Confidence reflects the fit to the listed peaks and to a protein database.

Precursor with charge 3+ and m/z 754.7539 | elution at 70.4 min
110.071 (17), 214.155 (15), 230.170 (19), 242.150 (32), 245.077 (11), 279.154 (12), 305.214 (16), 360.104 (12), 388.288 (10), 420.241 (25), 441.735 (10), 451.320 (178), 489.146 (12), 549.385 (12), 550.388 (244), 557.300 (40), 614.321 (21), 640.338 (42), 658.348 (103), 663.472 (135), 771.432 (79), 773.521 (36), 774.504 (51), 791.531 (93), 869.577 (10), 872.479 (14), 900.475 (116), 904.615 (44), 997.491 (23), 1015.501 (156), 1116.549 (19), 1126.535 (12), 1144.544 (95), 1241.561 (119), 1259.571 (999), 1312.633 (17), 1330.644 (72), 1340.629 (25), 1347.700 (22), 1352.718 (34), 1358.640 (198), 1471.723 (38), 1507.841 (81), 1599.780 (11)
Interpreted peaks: 451.320: y1+, 550.388: y2+, 663.472: y3+, 791.531: y4+, 904.615: y5+, 420.241: b1+, 557.300: b2+, 279.154: b2++, 658.348: b3+, 771.432: b4+, 900.475: b5+, 1015.501: b6+, 1144.544: b7+, 1259.571: b8+, 1358.640: b9+, 1471.723: b10+, 1599.780: b11+, 773.521: y4-H2O+, 774.504: y4-NH3+, 640.338: b3-H2O+, 441.735: b5-H2O++, 997.491: b6-H2O+, 1126.535: b7-H2O+, 1241.561: b8-H2O+, 1340.629: b9-H2O+, 872.479: a5+, 1116.549: a7+, 1330.644: a9+, 214.155: int IQ-CO, 242.150: int IQ, 245.077: int ED, 360.104: int DED, 489.146: int EDED, 110.071: imm H, 305.214: intact tag
Matches:
  [TMTpro]-DHTLEDEDVIQIVK[TMTpro]	0.99
Molecular formula: C87[13C]14H166N20[15N]4O33
Theoretical neutral mass: 2261.2400 Da
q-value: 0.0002
Protein match: Developmentally-regulated GTP-binding protein 1 (Drg1, Q5I0F0)
Position in protein: 353-366
Neutral mass: 2261.240 Da

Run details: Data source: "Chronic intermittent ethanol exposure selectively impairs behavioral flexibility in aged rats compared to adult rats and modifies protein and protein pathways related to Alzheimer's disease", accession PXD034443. The material is from Rattus norvegicus. Recorded for this sample: material: hippocampus; time: young adult (8 weeks old at start); tmt mix: ethanol gavage and water gavage rats; fraction: 14. Digestion: trypsin. The instrument was Q Exactive HF.